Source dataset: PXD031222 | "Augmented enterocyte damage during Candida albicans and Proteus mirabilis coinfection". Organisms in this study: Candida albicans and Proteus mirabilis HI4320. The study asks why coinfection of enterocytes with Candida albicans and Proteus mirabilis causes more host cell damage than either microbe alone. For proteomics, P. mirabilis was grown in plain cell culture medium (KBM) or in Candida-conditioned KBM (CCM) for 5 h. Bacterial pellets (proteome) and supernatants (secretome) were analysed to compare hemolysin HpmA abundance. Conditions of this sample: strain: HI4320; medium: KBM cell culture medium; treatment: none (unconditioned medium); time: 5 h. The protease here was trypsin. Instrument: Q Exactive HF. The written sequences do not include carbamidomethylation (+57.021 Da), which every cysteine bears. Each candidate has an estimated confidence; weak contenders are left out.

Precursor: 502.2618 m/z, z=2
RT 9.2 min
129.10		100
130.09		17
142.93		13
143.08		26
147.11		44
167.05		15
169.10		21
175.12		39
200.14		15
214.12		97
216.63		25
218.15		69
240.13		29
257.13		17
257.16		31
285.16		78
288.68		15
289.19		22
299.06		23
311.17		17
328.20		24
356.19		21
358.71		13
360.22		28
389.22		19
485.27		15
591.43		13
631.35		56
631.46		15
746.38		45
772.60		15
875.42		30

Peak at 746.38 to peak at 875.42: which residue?
That is a gap of 129.04, so it matches glutamate (E) (residue mass 129.04).

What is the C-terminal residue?
Arginine, R.

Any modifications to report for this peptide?
No, none.

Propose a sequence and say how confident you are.
KEDGSVNVR
Estimated probability: 99%

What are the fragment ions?
175.12: y1, 240.13: b2-H2O, 257.16: y2-NH3, 631.35: y6, 746.38: y7, 875.42: y8

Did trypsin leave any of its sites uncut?
It contains 1, located after K1.

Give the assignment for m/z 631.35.
Assignment for m/z 631.35: y6, i.e. the last 6 residues (GSVNVR), charge 1+.

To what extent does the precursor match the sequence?
Calculation gives m/z 502.2620, hence an error of -0.4 ppm.

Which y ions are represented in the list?
y1, y6, y7 and y8.